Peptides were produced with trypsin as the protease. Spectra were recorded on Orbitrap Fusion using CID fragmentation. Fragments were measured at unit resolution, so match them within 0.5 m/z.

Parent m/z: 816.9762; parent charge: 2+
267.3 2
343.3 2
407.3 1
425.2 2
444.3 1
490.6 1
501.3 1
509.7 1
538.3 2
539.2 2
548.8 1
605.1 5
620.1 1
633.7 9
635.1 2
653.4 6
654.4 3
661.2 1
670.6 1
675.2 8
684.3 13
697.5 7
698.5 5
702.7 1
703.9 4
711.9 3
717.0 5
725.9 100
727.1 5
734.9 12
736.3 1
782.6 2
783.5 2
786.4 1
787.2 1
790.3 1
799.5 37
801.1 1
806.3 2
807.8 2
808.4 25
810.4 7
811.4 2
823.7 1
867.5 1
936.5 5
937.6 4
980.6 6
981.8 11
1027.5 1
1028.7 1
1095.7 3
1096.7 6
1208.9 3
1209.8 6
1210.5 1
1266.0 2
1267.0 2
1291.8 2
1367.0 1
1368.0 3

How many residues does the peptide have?
Length: 14 residues.

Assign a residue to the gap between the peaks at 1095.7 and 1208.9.
A residue mass of 113.1, that of leucine or isoleucine (L/I), matches the observed gap of 113.2.

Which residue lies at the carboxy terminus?
F, phenylalanine.

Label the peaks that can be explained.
{"y5": 538.3, "y6": 653.4, "y6 13C": 654.4, "b5": 697.5, "a6": 782.6, "b6": 810.4, "b6 13C": 811.4, "b7": 867.5, "y9": 936.5, "b8": 980.6, "b9": 1095.7, "b10": 1208.9}

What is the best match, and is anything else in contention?
(tmt)-ITGPVIGIDLGTTF, confident, 99%